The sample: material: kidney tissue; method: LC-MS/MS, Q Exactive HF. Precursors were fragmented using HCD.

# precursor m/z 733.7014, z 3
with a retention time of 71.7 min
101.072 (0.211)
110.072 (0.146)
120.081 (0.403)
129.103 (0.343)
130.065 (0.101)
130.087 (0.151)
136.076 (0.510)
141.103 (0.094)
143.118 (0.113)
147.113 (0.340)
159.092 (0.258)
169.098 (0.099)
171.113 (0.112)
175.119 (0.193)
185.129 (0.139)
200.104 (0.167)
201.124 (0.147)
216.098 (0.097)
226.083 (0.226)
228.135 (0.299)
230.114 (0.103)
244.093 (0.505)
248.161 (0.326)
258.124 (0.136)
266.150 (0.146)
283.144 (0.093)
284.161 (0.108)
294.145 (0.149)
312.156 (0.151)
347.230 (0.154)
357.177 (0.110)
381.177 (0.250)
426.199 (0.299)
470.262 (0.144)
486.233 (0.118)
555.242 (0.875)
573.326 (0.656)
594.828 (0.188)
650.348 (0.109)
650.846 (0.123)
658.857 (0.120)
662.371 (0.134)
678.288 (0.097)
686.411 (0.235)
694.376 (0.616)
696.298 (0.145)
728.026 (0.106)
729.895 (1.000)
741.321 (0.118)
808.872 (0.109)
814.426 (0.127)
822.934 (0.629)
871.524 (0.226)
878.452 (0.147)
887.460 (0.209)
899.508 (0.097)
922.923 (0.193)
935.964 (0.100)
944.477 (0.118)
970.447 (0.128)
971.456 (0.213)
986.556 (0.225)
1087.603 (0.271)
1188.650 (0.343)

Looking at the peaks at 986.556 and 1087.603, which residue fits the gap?
A gap of 101.047 fits threonine (T), residue mass 101.048.

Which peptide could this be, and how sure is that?
1. (-17.03)-QSINEWAAQTTDGKLPEVTK (prob. 99%)

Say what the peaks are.
147.11 → y1
248.16 → y2
347.23 → y3
573.33 → y5
686.41 → y6
871.52 → y8
986.56 → y9
1087.60 → y10
1188.65 → y11
594.83 → y11^2
658.86 → y12^2
694.38 → y13^2
729.90 → y14^2
822.93 → y15^2
887.46 → y16^2
944.48 → y17^2
312.16 → b3
426.20 → b4
555.24 → b5
741.32 → b6
129.10 → y1-18
130.09 → y1-17
650.35 → y12-17^2
814.43 → y15-17^2
878.45 → y16-18^2
935.96 → y17-17^2
294.15 → b3-18
284.16 → a3
728.03 → parent-17^3
200.10 → int(AQ)
201.12 → int(SI)
216.10 → int(NE-28)
226.08 → int(NE-18)
228.14 → int(IN)
230.11 → int(QT)
244.09 → int(NE)
258.12 → int(WA)
357.18 → int(INE)
101.07 → imm Q
159.09 → imm W
650.85 → y12-17^2 M+1

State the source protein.
Serpin H1 (SERPINH1, P50454), residues 171 to 190.

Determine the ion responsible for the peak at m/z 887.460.
The ion y16^2 gives the peak at m/z 887.460; it corresponds to the last 16 residues (EWAAQTTDGKLPEVTK), charge 2+.